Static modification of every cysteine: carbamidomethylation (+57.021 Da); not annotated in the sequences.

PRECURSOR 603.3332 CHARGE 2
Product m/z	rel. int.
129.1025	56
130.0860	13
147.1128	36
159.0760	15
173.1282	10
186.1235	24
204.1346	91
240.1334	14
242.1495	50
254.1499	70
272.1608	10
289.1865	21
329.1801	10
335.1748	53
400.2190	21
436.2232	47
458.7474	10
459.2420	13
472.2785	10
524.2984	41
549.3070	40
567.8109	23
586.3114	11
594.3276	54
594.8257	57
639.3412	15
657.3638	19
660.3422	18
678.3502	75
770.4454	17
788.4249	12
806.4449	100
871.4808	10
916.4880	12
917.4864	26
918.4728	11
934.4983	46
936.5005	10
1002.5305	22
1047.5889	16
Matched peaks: 147.1128 is y1, 204.1346 is y2, 335.1748 is y3, 436.2232 is y4, 549.3070 is y5, 678.3502 is y6, 806.4449 is y7, 934.4983 is y8, 1047.5889 is y9, 524.2984 is y9++, 567.8109 is y10++, 159.0760 is b2, 272.1608 is b3, 400.2190 is b4, 657.3638 is b6, 329.1801 is b6++, 770.4454 is b7, 1002.5305 is b9, 129.1025 is y1-H2O, 130.0860 is y1-NH3, 186.1235 is y2-H2O, 660.3422 is y6-H2O, 916.4880 is y8-H2O, 458.7474 is y8-H2O++, 459.2420 is y8-NH3++, 254.1499 is b3-H2O, 639.3412 is b6-H2O, 594.3276 is precursor-H2O++, 242.1495 is LQ internal, 472.2785 is KELT internal, 594.8257 is precursor-H2O++ isotope
Putative IDs:
- ASLQKELTMGK (0.99)
Modifications: none | Elemental formula: C51H92N14O17S | Theoretical neutral mass: 1204.6486 Da | Precursor mass error: +2.7 ppm | Bond coverage: 10 of 10 | Source protein: Solute carrier family 22 member 6 (SLC22A6, Q4U2R8) | Neutral mass: 1204.652 Da

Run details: The sample was prepared from Homo sapiens. The proteins underwent trypsin digestion. Method used for fragmentation: HCD.